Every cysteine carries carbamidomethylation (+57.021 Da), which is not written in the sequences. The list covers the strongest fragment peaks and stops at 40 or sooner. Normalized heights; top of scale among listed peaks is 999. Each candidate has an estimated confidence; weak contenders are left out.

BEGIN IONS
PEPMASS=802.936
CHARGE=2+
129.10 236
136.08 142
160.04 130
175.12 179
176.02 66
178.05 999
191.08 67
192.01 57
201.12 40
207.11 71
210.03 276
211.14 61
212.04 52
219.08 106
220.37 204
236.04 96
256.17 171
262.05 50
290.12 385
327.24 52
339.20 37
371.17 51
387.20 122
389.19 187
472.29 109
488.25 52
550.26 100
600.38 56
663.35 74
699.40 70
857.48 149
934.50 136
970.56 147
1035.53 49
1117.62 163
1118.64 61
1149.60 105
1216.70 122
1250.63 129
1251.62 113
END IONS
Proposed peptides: {"VGVVTNTGTIIYPDR": "firm"}
Elemental formula: C71H117N19O23
Theoretical neutral mass: 1603.8570 Da
Backbone bonds with an ion: 8 of 14
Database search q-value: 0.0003
Order not shown by the fragments: V1-V3, N6-T7, G8-I10, P13-D14
Peak assignments:
- 129.10: a2
- 136.08: immonium Y
- 175.12: y1
- 256.17: b3
- 387.20: y3
- 550.26: y4
- 663.35: y5
- 934.50: y8
- 1149.60: y10
- 1250.63: y11

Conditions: The proteins had been digested by trypsin. The instrument in this experiment was Orbitrap Fusion. The software merged each recognised isotope cluster into one peak at charge 1.